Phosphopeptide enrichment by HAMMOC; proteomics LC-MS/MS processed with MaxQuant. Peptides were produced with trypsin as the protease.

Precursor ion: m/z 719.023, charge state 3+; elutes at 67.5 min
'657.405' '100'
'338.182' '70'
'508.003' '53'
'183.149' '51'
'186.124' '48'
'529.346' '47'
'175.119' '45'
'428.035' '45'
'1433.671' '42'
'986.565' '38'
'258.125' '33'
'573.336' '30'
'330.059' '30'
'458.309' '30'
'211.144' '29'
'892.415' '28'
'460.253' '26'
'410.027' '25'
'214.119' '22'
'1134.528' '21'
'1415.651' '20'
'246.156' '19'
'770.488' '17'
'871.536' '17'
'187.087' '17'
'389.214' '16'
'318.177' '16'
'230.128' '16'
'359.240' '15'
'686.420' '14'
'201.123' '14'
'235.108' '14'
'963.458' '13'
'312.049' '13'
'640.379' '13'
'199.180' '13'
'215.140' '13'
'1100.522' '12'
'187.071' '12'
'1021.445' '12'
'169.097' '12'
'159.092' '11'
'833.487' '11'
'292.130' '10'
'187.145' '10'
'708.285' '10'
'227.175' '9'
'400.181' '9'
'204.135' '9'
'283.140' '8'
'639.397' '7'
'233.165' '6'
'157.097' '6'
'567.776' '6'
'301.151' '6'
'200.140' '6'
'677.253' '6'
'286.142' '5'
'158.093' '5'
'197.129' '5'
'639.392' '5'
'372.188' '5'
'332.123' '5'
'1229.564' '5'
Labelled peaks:
175.119: y1
246.156: y2
359.240: y3
458.309: y4
529.346: y5
657.405: y6
770.488: y7
871.536: y8
986.565: y9
258.125: b2
158.093: y1-NH3
640.379: y6-NH3
230.128: a2
159.092: immonium W
Likeliest peptide: AWYQDEGYGVDTIQAVLAR
Probability correct: 0.99
Modifications: none
Chemical formula: C97H143N25O31
Theoretical neutral mass: 2154.0382 Da
Intensity explained: 32%
Bonds covered: 10 of 18
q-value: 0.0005
Probable co-eluting peptide: STDGQDFDLDASAFLLAANGK, 3+, precursor 719.34. Ions: y2 204.135, y3 318.177, y4 389.214, y5 460.253, y6 573.336, y7 686.420, y8 833.487